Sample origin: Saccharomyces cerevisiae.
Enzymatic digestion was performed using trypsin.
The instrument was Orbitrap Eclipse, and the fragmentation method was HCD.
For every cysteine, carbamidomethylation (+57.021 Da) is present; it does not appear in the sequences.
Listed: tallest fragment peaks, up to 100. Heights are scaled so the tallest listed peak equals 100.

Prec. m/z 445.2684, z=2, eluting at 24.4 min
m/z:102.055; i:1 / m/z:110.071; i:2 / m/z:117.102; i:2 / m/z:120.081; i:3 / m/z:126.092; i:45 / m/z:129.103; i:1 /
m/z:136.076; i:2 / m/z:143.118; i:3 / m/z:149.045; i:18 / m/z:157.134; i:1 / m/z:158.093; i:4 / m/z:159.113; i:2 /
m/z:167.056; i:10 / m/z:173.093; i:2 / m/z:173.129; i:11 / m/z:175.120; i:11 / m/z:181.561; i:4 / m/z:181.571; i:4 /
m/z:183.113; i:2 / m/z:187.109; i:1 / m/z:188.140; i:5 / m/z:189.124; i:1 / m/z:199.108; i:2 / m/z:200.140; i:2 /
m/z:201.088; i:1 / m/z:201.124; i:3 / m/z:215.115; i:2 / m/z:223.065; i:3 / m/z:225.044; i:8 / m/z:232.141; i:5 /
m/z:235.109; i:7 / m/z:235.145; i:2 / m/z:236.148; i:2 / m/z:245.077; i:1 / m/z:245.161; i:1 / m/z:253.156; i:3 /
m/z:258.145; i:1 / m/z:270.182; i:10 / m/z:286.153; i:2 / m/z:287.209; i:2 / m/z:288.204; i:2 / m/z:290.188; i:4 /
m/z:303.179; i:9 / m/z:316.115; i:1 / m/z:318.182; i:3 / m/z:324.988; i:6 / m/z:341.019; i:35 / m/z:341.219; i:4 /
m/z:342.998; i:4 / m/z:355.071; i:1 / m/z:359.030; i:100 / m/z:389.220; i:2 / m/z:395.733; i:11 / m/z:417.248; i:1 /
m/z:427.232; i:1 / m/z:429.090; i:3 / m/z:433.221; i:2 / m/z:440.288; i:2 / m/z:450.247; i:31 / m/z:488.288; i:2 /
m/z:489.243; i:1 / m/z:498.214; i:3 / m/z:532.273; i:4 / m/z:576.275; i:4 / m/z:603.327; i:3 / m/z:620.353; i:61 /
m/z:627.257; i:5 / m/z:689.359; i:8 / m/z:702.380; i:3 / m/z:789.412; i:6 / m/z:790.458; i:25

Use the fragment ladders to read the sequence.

The uncharged mass of the precursor at m/z 445.2684 (2+) is 888.522 Da.

y series from the C-terminal end, starting value H2O + H+ (19.018):
y1 175.120: +156.102 = R
y2 232.141: +57.021 = G
y3 303.179: +71.038 = A
y4 450.247: +147.068 = F
y ion 620.353: +170.106 = a gap consistent with A + V, or G + L/I
y ion 790.458: +170.105 = a gap consistent with A + V, or G + L/I
The gap from the last y ion to the whole peptide (MH+) is 99.07, which corresponds to V

b-ion ladder, read starting at the N-terminus, from a single proton (1.007):
b2 270.182: +269.175 = a gap consistent with L/I + R
b ion 440.288: +170.106 = a gap consistent with A + V, or G + L/I

What the steps support is V{170.105}{170.106}FAGR; they leave the rest open.

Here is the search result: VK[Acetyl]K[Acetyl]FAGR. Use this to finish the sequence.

The gap of 170.105 is K[Acetyl], calculated 170.106.
The gap of 170.106 is K[Acetyl], calculated 170.106.
Total: 888.518 Da calculated, 888.522 Da from the precursor.

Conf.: 90%
Ions assigned: 120.081 is F immonium | 126.092 is K(ac)-NH3 immonium | 143.118 is K(ac) immonium | 158.093 is y1-NH3 | 175.120 is y1 | 215.115 is y2-NH3 | 232.141 is y2 | 253.156 is b2-NH3 | 270.182 is b2 | 286.153 is y3-NH3 | 303.179 is y3 | 389.220 is internal K[Acetyl]FA | 395.733 is y6++ | 433.221 is y4-NH3 | 440.288 is b3 | 450.247 is y4 | 488.288 is internal K[Acetyl]K[Acetyl]F | 603.327 is y5-NH3 | 620.353 is y5 | 790.458 is y6